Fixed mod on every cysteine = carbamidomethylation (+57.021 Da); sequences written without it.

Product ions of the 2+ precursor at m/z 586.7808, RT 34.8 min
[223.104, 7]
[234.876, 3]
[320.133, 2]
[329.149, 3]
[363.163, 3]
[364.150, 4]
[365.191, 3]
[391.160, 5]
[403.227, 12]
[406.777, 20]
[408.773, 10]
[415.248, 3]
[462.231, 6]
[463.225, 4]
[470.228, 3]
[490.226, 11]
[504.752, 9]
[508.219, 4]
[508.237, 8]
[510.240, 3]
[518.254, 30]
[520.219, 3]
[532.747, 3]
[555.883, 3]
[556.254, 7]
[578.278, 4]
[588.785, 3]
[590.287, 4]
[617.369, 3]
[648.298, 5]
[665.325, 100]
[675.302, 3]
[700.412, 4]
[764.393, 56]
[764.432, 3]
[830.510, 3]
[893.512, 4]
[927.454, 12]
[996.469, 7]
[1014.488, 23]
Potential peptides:
- GTSYVFDLDR 99%
Precursor error: -3.3 ppm | Matched intensity: 67% | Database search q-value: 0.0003 | Protein match: Arginine--tRNA ligase (argS, B8H4W0) | Residues: 464-473 | Organism: Caulobacter vibrioides | Observed mass: 1171.547 Da | Order taken from the database: G1-T2, L8-R10
Marked peaks:
mz,ion
391.160,b4-H2O+
403.227,y3+
490.226,b5-H2O+
508.237,b5+
518.254,y4+
648.298,y5-NH3+
665.325,y5+
764.393,y6+
927.454,y7+
996.469,y8-H2O+
1014.488,y8+

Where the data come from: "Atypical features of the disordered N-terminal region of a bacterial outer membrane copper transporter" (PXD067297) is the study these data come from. This one is from Caulobacter vibrioides NA1000. Sample conditions: strain: NA1000; medium: PYE. Protease used: trypsin. Spectra were acquired on timsTOF Pro.